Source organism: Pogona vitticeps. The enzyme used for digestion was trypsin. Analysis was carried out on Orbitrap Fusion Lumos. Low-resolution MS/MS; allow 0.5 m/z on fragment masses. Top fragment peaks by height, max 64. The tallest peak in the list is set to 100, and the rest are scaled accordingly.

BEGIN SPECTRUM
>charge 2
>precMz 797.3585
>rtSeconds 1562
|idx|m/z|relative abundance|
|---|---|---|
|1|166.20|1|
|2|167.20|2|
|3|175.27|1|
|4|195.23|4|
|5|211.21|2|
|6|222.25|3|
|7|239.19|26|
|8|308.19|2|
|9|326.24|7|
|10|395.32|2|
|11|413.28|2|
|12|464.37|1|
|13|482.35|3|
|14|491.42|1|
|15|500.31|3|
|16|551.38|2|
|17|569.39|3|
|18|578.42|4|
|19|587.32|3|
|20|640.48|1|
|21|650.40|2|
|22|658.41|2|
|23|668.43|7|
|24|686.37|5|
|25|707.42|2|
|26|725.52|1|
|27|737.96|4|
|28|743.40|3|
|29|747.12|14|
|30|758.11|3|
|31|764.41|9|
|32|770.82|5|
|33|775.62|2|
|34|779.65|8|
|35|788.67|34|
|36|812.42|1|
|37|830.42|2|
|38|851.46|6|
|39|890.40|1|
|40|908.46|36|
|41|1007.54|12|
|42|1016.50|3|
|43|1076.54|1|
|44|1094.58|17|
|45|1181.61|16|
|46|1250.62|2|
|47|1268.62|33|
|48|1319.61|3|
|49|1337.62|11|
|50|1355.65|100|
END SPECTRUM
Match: THSSSSVGSGESSQTR, probability 99%
Modifications: none | Formula: C60H100N22O29 | Error: -0.1 ppm | Bond coverage: 13 of 15 | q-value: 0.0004 | Source protein: Protein NDRG3 isoform X1 (NDRG3, A0A6J0ST60)
Matched peaks: 175.27 = y1, 211.21 = a2, 222.25 = b2-NH3, 239.19 = b2, 308.19 = b3-H2O, 326.24 = b3, 395.32 = b4-H2O, 413.28 = b4, 482.35 = b5-H2O, 491.42 = y4, 500.31 = b5, 569.39 = b6-H2O, 578.42 = y5, 587.32 = b6, 668.43 = b7-H2O, 686.37 = b7, 707.42 = y6, 737.96 = y15-H2O^2+, 743.40 = b8, 747.12 = y15^2+, 764.41 = y7, 788.67 = precursor-H2O^2+, 812.42 = b9-H2O, 830.42 = b9, 851.46 = y8, 908.46 = y9, 1007.54 = y10, 1016.50 = b11, 1076.54 = y11-H2O, 1094.58 = y11, 1181.61 = y12, 1250.62 = y13-H2O, 1268.62 = y13, 1337.62 = y14-H2O, 1355.65 = y14